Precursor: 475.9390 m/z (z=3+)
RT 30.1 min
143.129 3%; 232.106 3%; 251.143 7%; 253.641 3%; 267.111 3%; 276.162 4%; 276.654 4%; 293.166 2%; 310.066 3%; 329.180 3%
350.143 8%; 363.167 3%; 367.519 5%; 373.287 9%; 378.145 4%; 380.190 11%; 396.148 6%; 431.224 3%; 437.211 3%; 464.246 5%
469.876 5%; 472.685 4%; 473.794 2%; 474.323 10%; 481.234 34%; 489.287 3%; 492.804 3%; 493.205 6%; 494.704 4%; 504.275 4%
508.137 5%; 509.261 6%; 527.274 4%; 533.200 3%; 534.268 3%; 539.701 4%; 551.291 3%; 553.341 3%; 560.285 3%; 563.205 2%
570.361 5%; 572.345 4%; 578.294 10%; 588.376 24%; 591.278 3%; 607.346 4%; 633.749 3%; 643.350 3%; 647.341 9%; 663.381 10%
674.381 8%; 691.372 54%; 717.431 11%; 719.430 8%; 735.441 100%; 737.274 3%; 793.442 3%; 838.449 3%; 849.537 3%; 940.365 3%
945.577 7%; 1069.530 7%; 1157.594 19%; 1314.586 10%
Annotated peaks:
- int(HE), 267.111
- int(NTL), 329.180
- int(FNT), 363.167
- y(3)+, 373.287
- b(3)+, 380.190
- y(4)+, 474.323
- b(4)+, 481.234
- b(9)++, 527.274
- b(5)-H2O+, 560.285
- y(5)-H2O+, 570.361
- b(5)+, 578.294
- y(5)+, 588.376
- a(6)+, 663.381
- b(6)+, 691.372
- y(6)-H2O+, 717.431
- y(6)+, 735.441
- b(7)+, 838.449
- y(8)+, 945.577
Top candidate: IHETPIFNTLLK, 99%
Modified residues: none
Elemental formula: C67H108N16O18
Error: -5.3 ppm
Backbone bonds with an ion: 7 of 11
Source protein: ATP synthase F0 subunit 8 (atp8, A0A222AK33)

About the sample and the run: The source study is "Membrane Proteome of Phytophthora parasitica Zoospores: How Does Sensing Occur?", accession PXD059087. The biological source of the sample is Phytophthora nicotianae. Recorded for this sample: material: zoospore cell body membrane fraction; time: zoospore stage; medium: V8 liquid medium, then 2% water agar for 7 days, zoospores released in water; extract: membrane-enriched (Mem-PER), SDS-PAGE gel band in-gel tryptic digest. The peptides result from digestion with trypsin. The mass spectrometer was timsTOF Pro.